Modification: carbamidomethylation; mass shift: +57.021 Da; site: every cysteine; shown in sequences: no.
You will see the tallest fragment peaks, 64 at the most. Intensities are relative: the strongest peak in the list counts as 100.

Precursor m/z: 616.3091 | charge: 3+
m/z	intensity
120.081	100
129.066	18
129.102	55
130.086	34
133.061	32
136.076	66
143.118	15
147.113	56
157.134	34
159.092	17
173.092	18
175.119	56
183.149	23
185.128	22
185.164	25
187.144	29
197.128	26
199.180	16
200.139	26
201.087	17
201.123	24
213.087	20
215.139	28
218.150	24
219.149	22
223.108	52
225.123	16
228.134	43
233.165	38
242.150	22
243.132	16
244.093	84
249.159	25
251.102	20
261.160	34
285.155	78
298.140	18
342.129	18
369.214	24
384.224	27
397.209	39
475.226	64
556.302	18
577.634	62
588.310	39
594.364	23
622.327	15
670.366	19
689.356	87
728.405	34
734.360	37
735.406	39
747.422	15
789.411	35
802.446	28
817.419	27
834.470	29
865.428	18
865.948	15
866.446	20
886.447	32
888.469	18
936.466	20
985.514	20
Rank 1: (+43.01)-AIGVLTSGGDAQGM(+15.99)NAAVR
Probability: 0.35
Runners-up: none
Precursor neutral mass: 1845.905 Da
Matched peaks:
mz,ion
175.119,y1
200.139,a2
228.134,b2
285.155,b3
384.224,b4
670.366,y7-CH4SO
734.360,y7

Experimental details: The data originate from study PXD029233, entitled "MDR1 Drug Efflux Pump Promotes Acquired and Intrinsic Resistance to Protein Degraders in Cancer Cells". The sample was sourced from Homo sapiens. Sample details: strain: SUM159; material: cancer cells; resistance: MZ1-resistant; extract: total proteome. Proteins were proteolysed with trypsin. Fragmentation type: HCD.